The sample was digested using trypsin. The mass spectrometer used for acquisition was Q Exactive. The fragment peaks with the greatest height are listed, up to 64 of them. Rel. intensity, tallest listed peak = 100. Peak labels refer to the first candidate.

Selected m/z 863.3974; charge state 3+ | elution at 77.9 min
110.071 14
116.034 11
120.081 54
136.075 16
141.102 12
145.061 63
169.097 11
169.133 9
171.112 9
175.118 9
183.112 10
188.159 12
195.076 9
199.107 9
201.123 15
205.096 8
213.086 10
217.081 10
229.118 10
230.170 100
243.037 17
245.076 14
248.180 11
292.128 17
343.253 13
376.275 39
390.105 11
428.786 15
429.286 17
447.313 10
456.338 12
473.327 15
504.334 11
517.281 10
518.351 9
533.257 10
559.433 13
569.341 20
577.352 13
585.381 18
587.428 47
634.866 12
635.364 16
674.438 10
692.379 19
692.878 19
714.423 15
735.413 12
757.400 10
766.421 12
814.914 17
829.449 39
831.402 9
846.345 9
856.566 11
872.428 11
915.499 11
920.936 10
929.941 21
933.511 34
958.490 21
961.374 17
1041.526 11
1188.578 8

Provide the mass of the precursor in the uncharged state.
It comes to 2587.170 Da, via (m/z − 1.00728) × 3.

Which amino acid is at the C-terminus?
Serine (S)

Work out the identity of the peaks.
243.037: y2 +GS[Phospho], 390.105: y3 +F, 587.428: b1 +[TMT6plex]-K[TMT6plex], 856.566: b4 +PAT, 428.786: b4++, 577.352: b7++ +PAE, 634.866: b8++ +D, 692.379: b9++ +D, 145.061: y2-H3PO4, 292.128: y3-H3PO4, 920.936: b13-NH3++, 559.433: a1, 120.081: imm. F, 230.170: cleaved tag, 635.364: b8++ 13C, 692.878: b9++ 13C

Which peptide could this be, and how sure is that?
{"[TMT6plex]-K[TMT6plex]PATPAEDDEDDDIDLFGS[Phospho]": "very strong, 99%"}

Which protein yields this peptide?
Elongation factor 1-delta (EEF1D, P29692), residues 144 to 162.

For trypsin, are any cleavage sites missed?
There are none.

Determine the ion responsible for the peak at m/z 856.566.
Assignment for m/z 856.566: b4, i.e. the first 4 residues (KPAT), charge 1+.

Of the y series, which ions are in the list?
y2 and y3.